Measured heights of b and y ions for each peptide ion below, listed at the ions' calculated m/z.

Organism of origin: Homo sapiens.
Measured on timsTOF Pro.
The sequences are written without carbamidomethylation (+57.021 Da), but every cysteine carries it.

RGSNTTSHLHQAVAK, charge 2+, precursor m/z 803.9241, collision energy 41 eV
388.255 62 <y4>
516.314 43 <y5>
617.300 54 <b6>
653.373 40 <y6>
704.332 100 <b7>
766.457 27 <y7>
841.391 57 <b8>
954.475 35 <b9>
990.548 13 <y9>
1091.534 54 <b10>
1219.593 49 <b11>
1460.735 46 <b14>

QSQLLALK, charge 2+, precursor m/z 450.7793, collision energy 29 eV
260.197 100 <y2>
331.234 70 <y3>
444.318 77 <y4>
457.241 40 <b4>
557.402 51 <y5>
685.461 26 <y6>
754.446 49 <b7>
772.493 51 <y7>

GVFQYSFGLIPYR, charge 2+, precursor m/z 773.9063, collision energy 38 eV
304.166 49 <b3>
435.235 57 <y3>
548.319 52 <y4>
595.287 53 <b5>
661.403 54 <y5>
682.320 66 <b6>
718.425 100 <y6>
865.493 22 <y7>
886.409 24 <b8>
952.525 32 <y8>
999.493 14 <b9>
1115.588 59 <y9>
1390.715 38 <y11>